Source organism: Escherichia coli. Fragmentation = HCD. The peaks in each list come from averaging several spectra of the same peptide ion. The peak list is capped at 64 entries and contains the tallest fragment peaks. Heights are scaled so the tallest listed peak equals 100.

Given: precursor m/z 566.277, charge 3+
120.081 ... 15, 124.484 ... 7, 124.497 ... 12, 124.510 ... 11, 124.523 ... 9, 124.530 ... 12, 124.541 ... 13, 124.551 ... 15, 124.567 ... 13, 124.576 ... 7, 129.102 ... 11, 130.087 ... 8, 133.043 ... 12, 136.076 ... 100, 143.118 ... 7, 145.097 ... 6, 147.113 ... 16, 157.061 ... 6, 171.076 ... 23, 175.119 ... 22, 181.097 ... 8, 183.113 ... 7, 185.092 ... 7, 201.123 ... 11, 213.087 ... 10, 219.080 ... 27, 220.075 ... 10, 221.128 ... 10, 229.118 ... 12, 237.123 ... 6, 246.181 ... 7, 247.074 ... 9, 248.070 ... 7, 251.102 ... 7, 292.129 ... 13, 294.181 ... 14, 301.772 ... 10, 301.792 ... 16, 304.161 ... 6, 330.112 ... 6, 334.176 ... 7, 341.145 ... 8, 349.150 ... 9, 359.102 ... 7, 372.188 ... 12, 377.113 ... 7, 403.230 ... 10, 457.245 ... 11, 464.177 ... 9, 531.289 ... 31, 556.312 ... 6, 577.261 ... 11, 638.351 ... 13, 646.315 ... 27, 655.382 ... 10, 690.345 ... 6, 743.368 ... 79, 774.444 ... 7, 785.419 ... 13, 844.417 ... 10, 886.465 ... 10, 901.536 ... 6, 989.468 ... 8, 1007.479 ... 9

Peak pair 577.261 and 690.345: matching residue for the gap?
It works out to 113.084, which fits leucine or isoleucine (L/I) (residue mass 113.084).

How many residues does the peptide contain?
Residues: 14.

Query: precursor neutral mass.
Neutral mass: 1695.809 Da; formula: (m/z − 1.00728) × 3.

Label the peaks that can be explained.
175.12 -> y1, 304.16 -> y2, 403.23 -> y3, 531.29 -> y4, 646.32 -> y5, 743.37 -> y6, 372.19 -> y6^2, 844.42 -> y7, 1007.48 -> y8, 229.12 -> b2, 577.26 -> b5, 690.35 -> b6, 989.47 -> y8-18, 201.12 -> a2, 185.09 -> int PD-28, 213.09 -> int PD, 292.13 -> int YQ, 334.18 -> int GIY, 341.15 -> int PDQ, 349.15 -> int YQG, 464.18 -> int DYQG, 136.08 -> imm Y

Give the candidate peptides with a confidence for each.
1. LDYQGIYTPDQVER, probability 99%

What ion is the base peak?
m/z 136.076 = imm Y; the immonium ion of tyrosine.

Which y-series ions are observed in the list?
y1, y2, y3, y4, y5, y6, y7 and y8.

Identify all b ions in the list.
b2, b5 and b6.